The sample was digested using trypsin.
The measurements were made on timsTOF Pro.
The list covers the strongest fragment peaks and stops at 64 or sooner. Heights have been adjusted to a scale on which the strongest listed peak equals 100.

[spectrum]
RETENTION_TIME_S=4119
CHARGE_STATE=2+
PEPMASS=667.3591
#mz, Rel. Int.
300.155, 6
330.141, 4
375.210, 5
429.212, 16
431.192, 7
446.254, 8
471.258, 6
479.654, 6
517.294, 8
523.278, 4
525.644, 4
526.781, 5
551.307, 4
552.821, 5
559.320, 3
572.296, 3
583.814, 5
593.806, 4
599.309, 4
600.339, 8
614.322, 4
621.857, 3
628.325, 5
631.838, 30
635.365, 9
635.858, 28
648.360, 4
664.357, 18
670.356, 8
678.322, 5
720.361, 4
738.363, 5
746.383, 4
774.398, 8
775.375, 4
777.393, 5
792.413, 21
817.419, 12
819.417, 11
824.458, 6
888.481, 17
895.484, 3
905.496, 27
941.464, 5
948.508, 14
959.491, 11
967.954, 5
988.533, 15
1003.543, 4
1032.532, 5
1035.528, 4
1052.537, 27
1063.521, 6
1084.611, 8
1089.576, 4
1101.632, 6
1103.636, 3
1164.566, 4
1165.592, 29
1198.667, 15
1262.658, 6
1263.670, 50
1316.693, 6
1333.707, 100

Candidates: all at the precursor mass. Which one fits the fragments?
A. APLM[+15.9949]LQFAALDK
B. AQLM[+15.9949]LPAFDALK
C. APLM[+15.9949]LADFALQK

A, sequence APLM[+15.9949]LQFAALDK. Matched b and y fragment ions: 13 for A, 6 for B and 7 for C.

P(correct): 99%
Ions assigned:
mz,ion
429.212,b4
446.254,y4
471.258,int PLM[+15.9949]L
517.294,y5
526.781,y9++
631.838,y11++
664.357,y6
670.356,b6
746.383,int PLM[+15.9949]LQF
774.398,y7-H2O
775.375,y7-NH3
792.413,y7
817.419,b7
824.458,b8-CH4SO
888.481,y8-NH3
905.496,y8
941.464,b9-H2O
959.491,b9
988.533,y9-CH4SO
1035.528,y9-NH3
1052.537,y9
1198.667,y11-CH4SO
1262.658,y11
1333.707,precursor